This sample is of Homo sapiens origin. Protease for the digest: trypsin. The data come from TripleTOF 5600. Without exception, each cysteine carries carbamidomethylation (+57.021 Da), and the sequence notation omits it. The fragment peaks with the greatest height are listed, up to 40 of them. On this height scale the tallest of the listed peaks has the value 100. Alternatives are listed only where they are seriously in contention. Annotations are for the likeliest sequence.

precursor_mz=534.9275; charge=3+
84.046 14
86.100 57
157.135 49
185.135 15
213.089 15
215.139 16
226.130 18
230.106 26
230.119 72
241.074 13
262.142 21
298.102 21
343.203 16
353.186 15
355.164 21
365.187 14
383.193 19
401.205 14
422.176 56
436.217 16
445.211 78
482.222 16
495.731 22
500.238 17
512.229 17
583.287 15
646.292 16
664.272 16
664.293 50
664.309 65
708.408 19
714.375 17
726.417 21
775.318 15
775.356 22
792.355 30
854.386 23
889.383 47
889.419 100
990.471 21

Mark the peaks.
262.142 y2 +DK | 422.176 y3 +C | 664.293 y5 +EI | 792.355 y6 +Q | 889.419 y7 +P | 445.211 y7++ | 990.471 y8 +T | 495.731 y8++ | 500.238 b5 | 714.375 b7 +LT | 646.292 y5-H2O | 775.318 y6-NH3 | 482.222 b5-H2O | 157.135 a2 | 355.164 internal-PQE | 401.205 internal-EGLT | 84.046 imm(E-H2O) | 86.100 imm(L/I)

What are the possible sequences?
ALEEGLTPQEICDK
Probability: 0.99
Alternatives: none found

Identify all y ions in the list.
y2, y3, y5, y6, y7 and y8.

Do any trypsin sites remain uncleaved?
There are none.

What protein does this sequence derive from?
Methionine--tRNA ligase, cytoplasmic (MARS1, P56192), residues 322 to 335.